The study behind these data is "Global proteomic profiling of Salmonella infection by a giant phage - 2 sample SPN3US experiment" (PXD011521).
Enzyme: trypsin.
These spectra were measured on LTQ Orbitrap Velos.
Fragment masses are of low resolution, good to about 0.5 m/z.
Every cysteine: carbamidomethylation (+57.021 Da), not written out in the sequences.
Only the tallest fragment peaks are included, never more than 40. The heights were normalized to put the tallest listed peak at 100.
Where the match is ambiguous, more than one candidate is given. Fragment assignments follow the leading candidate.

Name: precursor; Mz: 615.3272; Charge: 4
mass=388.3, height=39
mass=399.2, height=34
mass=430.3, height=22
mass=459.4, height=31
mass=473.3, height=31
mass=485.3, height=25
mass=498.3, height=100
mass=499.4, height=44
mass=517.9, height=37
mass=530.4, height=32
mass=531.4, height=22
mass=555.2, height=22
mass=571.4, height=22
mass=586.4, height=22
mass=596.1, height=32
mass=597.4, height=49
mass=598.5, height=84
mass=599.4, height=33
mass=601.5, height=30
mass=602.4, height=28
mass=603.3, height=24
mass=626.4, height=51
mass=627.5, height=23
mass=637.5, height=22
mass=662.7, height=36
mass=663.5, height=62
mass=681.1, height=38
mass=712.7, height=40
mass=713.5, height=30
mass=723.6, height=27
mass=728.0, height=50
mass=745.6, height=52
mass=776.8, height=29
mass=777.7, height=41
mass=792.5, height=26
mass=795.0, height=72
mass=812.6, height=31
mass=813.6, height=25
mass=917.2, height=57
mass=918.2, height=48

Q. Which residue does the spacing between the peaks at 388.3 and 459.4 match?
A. Between the peaks lies a gap of 71.1, matching alanine (A), for which the residue mass is 71.0.

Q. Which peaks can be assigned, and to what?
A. 388.3 [y3 +IQK], 459.4 [y4 +A], 530.4 [y5 +A], 792.5 [y7 +DM(+15.99)], 596.1 [y11^2+], 681.1 [y13^2+ +GL], 745.6 [y14^2+ +E], 795.0 [y15^2+ +V], 917.2 [y17^2+ +PF], 399.2 [b4], 498.3 [b5 +V], 626.4 [b6 +Q], 485.3 [b9^2+ +PFV], 728.0 [b14^2+], 499.4 [b5 isotope], 627.5 [b6 isotope]

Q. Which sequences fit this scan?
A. AVDLVQPFVEGLADIVDM(+15.99)AAIQK
Conf.: high